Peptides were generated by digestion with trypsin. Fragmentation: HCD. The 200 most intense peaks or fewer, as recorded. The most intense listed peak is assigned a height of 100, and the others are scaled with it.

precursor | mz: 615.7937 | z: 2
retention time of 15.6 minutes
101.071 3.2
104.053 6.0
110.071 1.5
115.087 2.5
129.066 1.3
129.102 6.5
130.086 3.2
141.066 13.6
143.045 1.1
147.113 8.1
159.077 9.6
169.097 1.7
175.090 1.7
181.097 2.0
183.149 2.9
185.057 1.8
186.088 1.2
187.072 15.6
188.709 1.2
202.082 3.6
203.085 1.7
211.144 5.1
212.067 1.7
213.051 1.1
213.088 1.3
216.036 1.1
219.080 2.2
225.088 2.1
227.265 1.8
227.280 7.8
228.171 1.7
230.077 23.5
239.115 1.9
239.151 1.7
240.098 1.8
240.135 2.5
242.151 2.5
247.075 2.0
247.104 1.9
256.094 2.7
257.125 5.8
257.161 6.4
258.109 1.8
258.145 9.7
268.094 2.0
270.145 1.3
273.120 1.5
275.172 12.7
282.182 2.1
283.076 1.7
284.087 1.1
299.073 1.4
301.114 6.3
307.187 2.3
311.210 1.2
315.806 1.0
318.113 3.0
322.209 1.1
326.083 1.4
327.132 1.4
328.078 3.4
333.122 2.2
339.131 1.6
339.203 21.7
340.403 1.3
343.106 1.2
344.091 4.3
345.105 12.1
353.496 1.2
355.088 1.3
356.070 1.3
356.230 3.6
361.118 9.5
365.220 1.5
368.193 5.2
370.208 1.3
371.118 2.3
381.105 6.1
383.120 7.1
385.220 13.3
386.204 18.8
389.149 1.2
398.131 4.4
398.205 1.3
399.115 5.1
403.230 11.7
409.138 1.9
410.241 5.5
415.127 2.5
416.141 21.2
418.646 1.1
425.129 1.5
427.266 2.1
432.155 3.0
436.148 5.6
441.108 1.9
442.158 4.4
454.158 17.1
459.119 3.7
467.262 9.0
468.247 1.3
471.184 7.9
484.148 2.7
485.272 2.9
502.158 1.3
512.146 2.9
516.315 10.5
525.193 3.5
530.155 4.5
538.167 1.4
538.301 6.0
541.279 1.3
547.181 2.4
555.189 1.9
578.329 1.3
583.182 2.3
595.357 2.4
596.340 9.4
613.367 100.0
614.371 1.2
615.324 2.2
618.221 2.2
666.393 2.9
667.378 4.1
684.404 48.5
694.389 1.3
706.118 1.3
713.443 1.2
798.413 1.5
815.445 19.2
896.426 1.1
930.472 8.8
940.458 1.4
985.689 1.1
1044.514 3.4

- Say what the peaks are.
  147.113 -> y1 | 275.172 -> y2 | 403.230 -> y3 | 516.315 -> y4 | 613.367 -> y5 | 307.187 -> y5^2 | 684.404 -> y6 | 815.445 -> y7 | 930.472 -> y8 | 1044.514 -> y9 | 187.072 -> b2 | 301.114 -> b3 | 416.141 -> b4 | 547.181 -> b5 | 618.221 -> b6 | 129.102 -> y1-H2O | 130.086 -> y1-NH3 | 257.161 -> y2-H2O | 258.145 -> y2-NH3 | 385.220 -> y3-H2O | 386.204 -> y3-NH3 | 596.340 -> y5-NH3 | 667.378 -> y6-NH3 | 798.413 -> y7-NH3 | 284.087 -> b3-NH3 | 398.131 -> b4-H2O | 399.115 -> b4-NH3 | 530.155 -> b5-NH3 | 159.077 -> a2 | 273.120 -> a3 | 169.097 -> int AP | 175.090 -> int MA-CO | 183.149 -> int PL-CO | 202.082 -> int DN-CO | 203.085 -> int MA | 211.144 -> int PL | 219.080 -> int DM-CO | 230.077 -> int DN | 242.151 -> int LQ | 247.075 -> int DM | 257.125 -> int QQ | 282.182 -> int APL | 318.113 -> int DMA | 339.203 -> int PLQ | 345.105 -> int DND | 361.118 -> int NDM | 370.208 -> int LQQ | 410.241 -> int APLQ | 432.155 -> int NDMA | 467.262 -> int PLQQ | 101.071 -> imm. Q | 104.053 -> imm. M | 614.371 -> y5+i

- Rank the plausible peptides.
  1. ADNDMAPLQQK (0.99)

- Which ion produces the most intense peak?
  m/z 613.367 corresponds to y5, i.e. the last 5 residues (PLQQK), charge 1+.

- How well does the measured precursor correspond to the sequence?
  The mass error is +1.5 ppm, as the calculated m/z is 615.7928.